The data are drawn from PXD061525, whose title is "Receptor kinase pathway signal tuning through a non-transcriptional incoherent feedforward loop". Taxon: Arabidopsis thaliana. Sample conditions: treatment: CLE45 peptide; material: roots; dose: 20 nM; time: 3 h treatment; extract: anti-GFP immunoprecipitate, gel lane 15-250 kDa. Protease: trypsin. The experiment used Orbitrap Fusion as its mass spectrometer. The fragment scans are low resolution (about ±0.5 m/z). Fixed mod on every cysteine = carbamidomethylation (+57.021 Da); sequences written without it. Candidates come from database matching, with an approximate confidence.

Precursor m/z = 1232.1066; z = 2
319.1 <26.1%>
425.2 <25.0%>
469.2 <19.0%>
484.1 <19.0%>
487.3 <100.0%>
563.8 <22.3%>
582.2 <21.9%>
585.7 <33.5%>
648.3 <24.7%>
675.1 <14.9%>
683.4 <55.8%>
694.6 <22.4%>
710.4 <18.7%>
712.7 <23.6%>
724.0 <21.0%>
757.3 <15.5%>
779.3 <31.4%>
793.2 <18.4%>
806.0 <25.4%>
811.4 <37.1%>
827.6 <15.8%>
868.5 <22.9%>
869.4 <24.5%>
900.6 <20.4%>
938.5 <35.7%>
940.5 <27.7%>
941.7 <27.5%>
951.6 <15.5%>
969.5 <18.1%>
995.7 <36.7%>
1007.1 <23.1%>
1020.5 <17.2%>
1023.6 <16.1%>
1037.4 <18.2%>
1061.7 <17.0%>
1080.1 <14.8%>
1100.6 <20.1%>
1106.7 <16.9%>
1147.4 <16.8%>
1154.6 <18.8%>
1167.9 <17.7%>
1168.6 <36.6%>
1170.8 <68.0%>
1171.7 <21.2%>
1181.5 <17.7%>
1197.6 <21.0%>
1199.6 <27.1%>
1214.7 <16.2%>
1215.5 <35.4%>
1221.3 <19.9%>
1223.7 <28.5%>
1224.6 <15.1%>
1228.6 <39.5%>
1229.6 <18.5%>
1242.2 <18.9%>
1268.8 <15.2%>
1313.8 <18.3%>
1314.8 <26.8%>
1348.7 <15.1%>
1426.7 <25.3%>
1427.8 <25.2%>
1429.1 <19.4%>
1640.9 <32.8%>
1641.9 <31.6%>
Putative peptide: YTGMEQLDVIDTQTGKPVPADGK
Assignment confidence: 99%
Close rivals: nothing close
Mods: none; Theoretical neutral mass: 2462.1999 Da; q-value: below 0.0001; Precursor neutral mass: 2462.199 Da; Residues the ladder does not order: Y1-E5, D11-Q13, P17-V18, P19-A20, D21-K23
Fragment annotation: y3 at 319.1 | a4 at 425.2 | y5-H2O at 469.2 | y5 at 487.3 | b5 at 582.2 | y7 at 683.4 | b6 at 710.4 | y8 at 811.4 | y9 at 868.5 | b8 at 938.5 | y10-H2O at 951.6 | y10 at 969.5 | b9-NH3 at 1020.5 | b9 at 1037.4 | y13 at 1313.8 | b12-H2O at 1348.7 | y14 at 1426.7 | y14 13C at 1427.8 | y16 at 1640.9 | y16 13C at 1641.9